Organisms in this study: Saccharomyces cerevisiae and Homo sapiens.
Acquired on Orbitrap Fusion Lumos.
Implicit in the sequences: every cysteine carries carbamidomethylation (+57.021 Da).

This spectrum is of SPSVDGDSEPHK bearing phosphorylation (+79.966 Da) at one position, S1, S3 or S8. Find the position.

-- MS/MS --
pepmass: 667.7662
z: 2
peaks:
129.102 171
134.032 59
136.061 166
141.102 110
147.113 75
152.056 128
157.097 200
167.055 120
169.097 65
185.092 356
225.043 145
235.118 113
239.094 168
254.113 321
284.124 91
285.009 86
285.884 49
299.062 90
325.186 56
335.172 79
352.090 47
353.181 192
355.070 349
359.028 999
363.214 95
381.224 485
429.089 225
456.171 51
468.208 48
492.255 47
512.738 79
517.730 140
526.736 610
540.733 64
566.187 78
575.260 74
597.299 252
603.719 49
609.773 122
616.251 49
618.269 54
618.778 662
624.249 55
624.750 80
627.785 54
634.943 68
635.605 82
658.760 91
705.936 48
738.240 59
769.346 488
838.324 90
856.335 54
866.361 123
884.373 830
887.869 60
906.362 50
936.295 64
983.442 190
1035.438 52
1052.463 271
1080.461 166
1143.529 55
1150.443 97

b2 at 185.092, y11(2+) at 624.249 and y10 at 1150.443 can be matched with the modification on S3, but not with it on S1. The observation of y5 at 597.299, y7 at 769.346 and y8 at 884.373 is consistent with S3 and inconsistent with S8. S3 is the modified position, so the peptide reads SPS(+79.97)VDGDSEPHK.

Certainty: 0.99
Fragment matches:
y1: 147.113
y3: 381.224
y5: 597.299
y7: 769.346
y8: 884.373
y9: 983.442
y10: 1150.443
y11(2+): 624.249
b2: 185.092
b3: 352.090
b5: 566.187
b7: 738.240
y1-18: 129.102
y3-18: 363.214
y4-18: 492.255
y8-18: 866.361
y10-98: 1052.463
y10-98(2+): 526.736
y11-98(2+): 575.260
b3-98: 254.113
b4-98: 353.181
b5-98: 468.208
b9-98: 856.335
b9-18: 936.295
a2: 157.097
p-98(2+): 618.778
p-18(2+): 658.760
internal PH: 235.118
y11(2+) isotope: 624.750